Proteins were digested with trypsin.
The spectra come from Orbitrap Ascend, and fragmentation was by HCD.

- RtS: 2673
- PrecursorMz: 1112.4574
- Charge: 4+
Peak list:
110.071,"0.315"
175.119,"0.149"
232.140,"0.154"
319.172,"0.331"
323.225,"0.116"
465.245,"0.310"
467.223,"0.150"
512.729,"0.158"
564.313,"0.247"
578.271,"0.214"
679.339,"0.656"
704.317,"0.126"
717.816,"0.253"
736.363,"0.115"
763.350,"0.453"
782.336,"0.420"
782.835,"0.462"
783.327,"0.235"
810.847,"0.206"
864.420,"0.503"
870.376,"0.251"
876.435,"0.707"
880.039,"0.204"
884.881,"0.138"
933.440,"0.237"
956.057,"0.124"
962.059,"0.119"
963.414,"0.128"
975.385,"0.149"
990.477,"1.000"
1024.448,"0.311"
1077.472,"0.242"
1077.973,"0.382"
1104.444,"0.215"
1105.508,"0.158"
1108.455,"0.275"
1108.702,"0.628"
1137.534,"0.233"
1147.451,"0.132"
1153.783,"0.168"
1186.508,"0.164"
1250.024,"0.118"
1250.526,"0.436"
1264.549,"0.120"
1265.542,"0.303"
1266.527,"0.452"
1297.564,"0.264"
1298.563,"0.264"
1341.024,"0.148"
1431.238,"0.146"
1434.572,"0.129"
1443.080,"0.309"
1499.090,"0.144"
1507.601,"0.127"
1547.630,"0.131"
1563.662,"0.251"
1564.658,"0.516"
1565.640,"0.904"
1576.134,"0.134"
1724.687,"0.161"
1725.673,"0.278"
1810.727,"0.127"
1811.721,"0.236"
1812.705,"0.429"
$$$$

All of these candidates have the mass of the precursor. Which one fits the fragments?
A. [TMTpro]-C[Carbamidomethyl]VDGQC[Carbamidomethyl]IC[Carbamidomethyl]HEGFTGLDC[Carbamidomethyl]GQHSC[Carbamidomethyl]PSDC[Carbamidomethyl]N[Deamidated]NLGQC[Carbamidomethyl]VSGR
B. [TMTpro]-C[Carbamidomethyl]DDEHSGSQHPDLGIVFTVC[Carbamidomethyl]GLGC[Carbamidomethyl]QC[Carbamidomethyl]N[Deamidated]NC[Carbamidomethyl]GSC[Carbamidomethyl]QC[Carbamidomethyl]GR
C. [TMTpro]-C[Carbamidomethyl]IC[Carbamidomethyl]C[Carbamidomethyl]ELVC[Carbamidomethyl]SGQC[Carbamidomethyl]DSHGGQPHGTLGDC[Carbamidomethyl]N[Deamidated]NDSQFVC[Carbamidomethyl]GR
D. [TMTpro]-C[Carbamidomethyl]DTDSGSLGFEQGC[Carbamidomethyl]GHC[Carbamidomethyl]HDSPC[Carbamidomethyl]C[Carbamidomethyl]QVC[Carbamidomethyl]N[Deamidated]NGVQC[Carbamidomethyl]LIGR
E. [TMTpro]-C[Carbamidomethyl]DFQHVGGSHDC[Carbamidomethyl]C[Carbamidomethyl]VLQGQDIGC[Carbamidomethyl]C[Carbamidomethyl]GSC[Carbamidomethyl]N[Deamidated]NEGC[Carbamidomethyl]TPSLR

A, which is [TMTpro]-C[Carbamidomethyl]VDGQC[Carbamidomethyl]IC[Carbamidomethyl]HEGFTGLDC[Carbamidomethyl]GQHSC[Carbamidomethyl]PSDC[Carbamidomethyl]N[Deamidated]NLGQC[Carbamidomethyl]VSGR. For the b and y ions, the match counts are 29 for A, 3 for B, 3 for C, 3 for D and 2 for E.

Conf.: probable
Other candidates: [TMTpro]-C[Carbamidomethyl]VDGQC[Carbamidomethyl]IC[Carbamidomethyl]HEGFTGLDC[Carbamidomethyl]GQHSC[Carbamidomethyl]PSDC[Carbamidomethyl]NN[Deamidated]LGQC[Carbamidomethyl]VSGR (unlikely)
Interpreted peaks (first sequence): Imm-H (110.071); y1 (175.119); y2 (232.140); y3 (319.172); b1 (465.245); b2 (564.313); y5 (578.271); b3 (679.339); b9(2+) (717.816); b4 (736.363); y7 (763.350); b10(2+) (782.336); b10(2+)+i (782.835); b11(2+) (810.847); b5 (864.420); y8 (876.435); y26(3+) (962.059); b14(2+) (963.414); y9 (990.477); b6 (1024.448); b16(2+) (1077.472); b16(2+)+i (1077.973); y10 (1105.508); b7 (1137.534); y20(2+) (1147.451); b19(2+) (1250.024); y11 (1265.542); b8 (1297.564); b8+i (1298.563); y14-17 (1547.630); b10 (1563.662); y14 (1564.658); y15 (1724.687); y16 (1811.721)